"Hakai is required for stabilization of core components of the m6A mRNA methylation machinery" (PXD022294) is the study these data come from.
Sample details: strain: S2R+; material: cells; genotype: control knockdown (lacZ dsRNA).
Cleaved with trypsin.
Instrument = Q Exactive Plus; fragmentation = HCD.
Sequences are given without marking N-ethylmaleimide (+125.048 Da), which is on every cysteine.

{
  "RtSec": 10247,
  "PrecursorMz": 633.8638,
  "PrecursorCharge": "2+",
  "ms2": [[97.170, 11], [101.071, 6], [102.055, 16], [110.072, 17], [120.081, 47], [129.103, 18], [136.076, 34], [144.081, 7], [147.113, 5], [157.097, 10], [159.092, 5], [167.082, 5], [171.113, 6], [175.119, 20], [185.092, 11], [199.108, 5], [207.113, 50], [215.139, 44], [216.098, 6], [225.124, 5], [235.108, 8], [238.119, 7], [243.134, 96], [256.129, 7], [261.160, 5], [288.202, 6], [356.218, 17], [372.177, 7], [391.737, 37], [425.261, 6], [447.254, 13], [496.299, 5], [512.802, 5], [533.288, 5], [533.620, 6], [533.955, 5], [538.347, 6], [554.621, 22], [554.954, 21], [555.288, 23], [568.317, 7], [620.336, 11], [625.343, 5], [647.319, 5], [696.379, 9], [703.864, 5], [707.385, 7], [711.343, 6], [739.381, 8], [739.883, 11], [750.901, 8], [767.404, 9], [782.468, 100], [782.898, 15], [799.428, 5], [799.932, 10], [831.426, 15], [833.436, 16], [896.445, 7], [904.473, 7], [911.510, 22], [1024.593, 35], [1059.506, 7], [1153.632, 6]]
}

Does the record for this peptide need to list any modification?
No modifications to list.

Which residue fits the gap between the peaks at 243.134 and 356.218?
The spacing comes out at 113.084. That corresponds to leucine or isoleucine (L/I), residue mass 113.084.

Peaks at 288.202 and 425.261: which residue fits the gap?
Observed difference: 137.059. Matching residue: histidine (H). Residue mass: 137.059.

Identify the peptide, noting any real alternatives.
{"IELEPFLHLR": 0.99}

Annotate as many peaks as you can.
782.468  y6
243.134  b2
120.081  Imm-F
215.139  a2
391.737  y6++
1024.593  y8
911.510  y7
175.119  y1
356.218  b3
110.072  Imm-H
102.055  Imm-E
447.254  y7-H2O++
372.177  ELE internal
568.317  y9-H2O++
1153.632  y9
425.261  y3
538.347  y4
288.202  y2
261.160  FL internal
512.802  y8++
225.124  b2-H2O